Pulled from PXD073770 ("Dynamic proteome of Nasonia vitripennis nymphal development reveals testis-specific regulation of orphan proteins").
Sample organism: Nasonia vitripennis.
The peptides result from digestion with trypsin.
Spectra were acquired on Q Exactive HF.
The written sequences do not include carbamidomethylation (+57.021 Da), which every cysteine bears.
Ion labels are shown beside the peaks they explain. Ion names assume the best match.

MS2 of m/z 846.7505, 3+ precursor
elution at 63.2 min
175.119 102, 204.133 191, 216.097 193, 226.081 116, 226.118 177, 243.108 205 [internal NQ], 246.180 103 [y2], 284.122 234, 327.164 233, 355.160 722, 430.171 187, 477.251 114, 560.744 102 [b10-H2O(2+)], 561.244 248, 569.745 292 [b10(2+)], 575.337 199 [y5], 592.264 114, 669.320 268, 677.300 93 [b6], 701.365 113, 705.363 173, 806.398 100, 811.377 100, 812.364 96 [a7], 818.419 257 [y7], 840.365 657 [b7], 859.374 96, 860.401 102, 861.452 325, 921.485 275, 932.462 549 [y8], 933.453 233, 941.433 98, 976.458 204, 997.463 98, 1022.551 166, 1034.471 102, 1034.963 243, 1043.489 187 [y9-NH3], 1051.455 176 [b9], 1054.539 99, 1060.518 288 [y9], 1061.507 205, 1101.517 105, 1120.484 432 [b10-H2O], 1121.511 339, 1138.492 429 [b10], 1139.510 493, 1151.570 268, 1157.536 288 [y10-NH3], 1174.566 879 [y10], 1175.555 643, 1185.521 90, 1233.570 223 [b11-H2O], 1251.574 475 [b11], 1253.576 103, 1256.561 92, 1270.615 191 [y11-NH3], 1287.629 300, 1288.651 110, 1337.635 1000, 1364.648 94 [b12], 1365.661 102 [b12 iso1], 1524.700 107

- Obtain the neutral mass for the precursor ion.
  2537.230 Da, obtained as 3 × (m/z − 1.00728).

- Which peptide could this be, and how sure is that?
  * FTGSHFYPNSLINQNNESELVK: secure, 99%

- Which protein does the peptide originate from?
  Ubiquitin carboxyl-terminal hydrolase 47 (A0A7M7QBM2), residues 950 to 971.

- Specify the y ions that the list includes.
  y2, y5, y7, y8, y9 and y10.